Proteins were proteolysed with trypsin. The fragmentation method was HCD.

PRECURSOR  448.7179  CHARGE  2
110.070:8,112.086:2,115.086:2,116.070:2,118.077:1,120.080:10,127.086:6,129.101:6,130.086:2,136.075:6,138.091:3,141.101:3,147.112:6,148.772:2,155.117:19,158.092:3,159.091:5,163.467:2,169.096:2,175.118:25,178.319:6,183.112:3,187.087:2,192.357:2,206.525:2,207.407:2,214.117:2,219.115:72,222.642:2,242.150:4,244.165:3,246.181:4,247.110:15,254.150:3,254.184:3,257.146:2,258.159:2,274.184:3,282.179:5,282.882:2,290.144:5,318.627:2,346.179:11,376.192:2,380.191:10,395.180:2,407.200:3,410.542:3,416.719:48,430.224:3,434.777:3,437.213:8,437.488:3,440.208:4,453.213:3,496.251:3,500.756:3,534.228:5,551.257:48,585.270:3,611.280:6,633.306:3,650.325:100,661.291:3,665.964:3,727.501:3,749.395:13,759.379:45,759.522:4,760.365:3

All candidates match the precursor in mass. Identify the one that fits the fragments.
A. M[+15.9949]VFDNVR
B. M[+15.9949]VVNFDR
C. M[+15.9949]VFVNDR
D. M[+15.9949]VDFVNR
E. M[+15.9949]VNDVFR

Candidate B. The number of matched b and y ions is 5 for A, 8 for B, 5 for C, 4 for D and 4 for E.

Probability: 99%
Ion assignments: 650.325 (y5+) | 219.115 (a2+) | 551.257 (y4+) | 416.719 (parent-CH4SO++) | 175.118 (y1+) | 247.110 (b2+) | 749.395 (y6+) | 346.179 (b3+) | 120.080 (immonium F) | 437.213 (y3+) | 282.179 (b3-CH4SO+) | 290.144 (y2+) | 534.228 (y4-NH3+) | 440.208 (parent-NH3++) | 183.112 (b2-CH4SO+) | 158.092 (y1-NH3+) | 112.086 (immonium R-NH3) | 214.117 (internal VN)